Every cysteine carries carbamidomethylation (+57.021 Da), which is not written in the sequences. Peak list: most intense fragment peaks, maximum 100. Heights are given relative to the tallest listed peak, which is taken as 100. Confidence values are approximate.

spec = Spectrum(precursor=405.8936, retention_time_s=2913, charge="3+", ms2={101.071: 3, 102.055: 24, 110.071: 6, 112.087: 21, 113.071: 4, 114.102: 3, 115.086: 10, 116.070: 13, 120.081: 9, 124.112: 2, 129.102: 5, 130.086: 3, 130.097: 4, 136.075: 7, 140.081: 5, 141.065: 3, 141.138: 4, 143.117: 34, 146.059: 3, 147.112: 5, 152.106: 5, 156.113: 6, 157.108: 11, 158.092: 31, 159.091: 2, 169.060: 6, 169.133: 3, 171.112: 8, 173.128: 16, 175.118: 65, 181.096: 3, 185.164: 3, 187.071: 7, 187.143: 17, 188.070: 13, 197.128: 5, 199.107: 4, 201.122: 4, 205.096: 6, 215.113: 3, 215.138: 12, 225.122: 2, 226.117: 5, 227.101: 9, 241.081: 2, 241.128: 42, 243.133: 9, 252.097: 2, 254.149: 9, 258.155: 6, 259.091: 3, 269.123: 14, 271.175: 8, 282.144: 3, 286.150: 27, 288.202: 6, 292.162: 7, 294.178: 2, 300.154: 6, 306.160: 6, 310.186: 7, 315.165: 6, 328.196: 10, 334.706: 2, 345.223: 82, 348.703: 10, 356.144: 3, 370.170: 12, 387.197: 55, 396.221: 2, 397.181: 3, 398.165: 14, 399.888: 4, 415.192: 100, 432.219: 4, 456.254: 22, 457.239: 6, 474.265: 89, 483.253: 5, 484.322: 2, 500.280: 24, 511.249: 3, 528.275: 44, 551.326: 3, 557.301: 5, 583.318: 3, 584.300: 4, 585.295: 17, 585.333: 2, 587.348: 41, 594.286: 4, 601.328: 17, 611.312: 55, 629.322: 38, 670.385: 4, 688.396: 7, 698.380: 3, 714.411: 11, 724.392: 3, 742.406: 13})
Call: REELTLEGIR
Conf.: 99%
Modified residues: none
Formula: C51H90N16O18
Share of listed intensity explained: 76%
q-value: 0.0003
Stretches of unproven order: R1-E2
Assignments:
102.055,imm E
112.087,imm R-NH3
143.117,int. GI-CO
157.108,y_1-H2O
158.092,y_1-NH3
169.060,int. EG-H2O
171.112,int. GI
175.118,y_1
187.071,int. EG
187.143,int. LT-CO
197.128,int. LT-H2O
215.138,int. LT
225.122,int. EL-H2O
241.081,int. EE-H2O
243.133,int. EL
258.155,a_2
259.091,int. EE
269.123,b_2-NH3
271.175,y_2-NH3
282.144,int. LEG-H2O
286.150,b_2
288.202,y_2
294.178,y_5++
300.154,int. LEG
306.160,b_5-H2O++
315.165,b_5++
328.196,y_3-NH3
345.223,y_3
387.197,a_3
397.181,b_3-H2O
398.165,b_3-NH3
399.888,precursor-H2O+++
415.192,b_3
456.254,y_4-H2O
457.239,y_4-NH3
474.265,y_4
500.280,a_4
511.249,b_4-NH3
528.275,b_4
587.348,y_5
601.328,a_5
611.312,b_5-H2O
629.322,b_5
670.385,y_6-H2O
688.396,y_6
714.411,a_6
724.392,b_6-H2O
742.406,b_6

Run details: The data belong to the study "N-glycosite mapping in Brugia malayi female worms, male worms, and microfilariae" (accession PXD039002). Species of origin: Brugia malayi. Recorded for this sample: material: microfilariae; time: microfilariae; treatment: PNGase F deglycosylation in 18O water; extract: total tryptic peptides (no enrichment). Proteins were cut into peptides with trypsin. Acquired on Q Exactive with HCD.